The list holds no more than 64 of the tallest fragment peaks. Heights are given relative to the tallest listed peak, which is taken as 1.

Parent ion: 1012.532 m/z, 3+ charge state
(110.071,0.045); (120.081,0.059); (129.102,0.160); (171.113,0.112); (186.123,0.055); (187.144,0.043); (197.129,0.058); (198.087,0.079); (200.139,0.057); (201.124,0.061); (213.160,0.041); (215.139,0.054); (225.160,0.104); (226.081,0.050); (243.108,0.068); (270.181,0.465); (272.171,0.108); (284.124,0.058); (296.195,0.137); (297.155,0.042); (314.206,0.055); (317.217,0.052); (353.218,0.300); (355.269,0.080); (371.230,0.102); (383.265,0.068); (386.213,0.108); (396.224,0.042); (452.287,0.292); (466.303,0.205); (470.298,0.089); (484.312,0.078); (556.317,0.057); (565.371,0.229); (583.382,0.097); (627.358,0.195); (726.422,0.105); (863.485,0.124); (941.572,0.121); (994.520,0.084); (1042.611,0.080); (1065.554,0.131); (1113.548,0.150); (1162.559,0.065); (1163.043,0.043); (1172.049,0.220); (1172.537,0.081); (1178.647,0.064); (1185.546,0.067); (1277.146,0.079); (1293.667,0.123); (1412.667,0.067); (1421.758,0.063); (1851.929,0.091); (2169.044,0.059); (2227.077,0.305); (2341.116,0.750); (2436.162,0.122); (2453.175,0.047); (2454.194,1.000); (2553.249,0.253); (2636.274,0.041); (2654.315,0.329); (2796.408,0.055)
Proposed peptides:
1. IGVLTVLNGTTDEETAKDIAMHVAAVNPR	99%
PTMs: none; Elemental formula: C130H219N37O44S; Calculated mass: 3034.5757 Da; Matched intensity: 39%; Bond coverage: 19 of 28; Taxon: Bacillus subtilis; Neutral mass: 3034.574 Da; Order taken from the database: I1-G2, L7-N8, T10-D12, E13-A16, A25-V26, P28-R29
Explained peaks: {"270.181": "b3", "565.371": "b6-18", "466.303": "b5-18", "627.358": "y6", "1113.548": "y21(2+)", "296.195": "internal VLT-18", "1065.554": "y10", "863.485": "y8", "1293.667": "y12", "2436.162": "y23-17", "171.113": "b2", "386.213": "y3", "272.171": "y2", "726.422": "y7", "371.230": "internal GVLT", "583.382": "b6", "1851.929": "y17", "994.520": "y9", "355.269": "a4", "484.312": "b5", "383.265": "b4", "1178.647": "y11", "1421.758": "y13", "2169.044": "y20", "556.317": "y5", "314.206": "internal VLT", "2453.175": "y23", "110.071": "Imm-H", "2636.274": "y25-17"}

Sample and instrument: The sample under study is from Bacillus subtilis subsp. subtilis str. 168. Sample details: strain: 168. The protease used was trypsin. Measured on Q Exactive.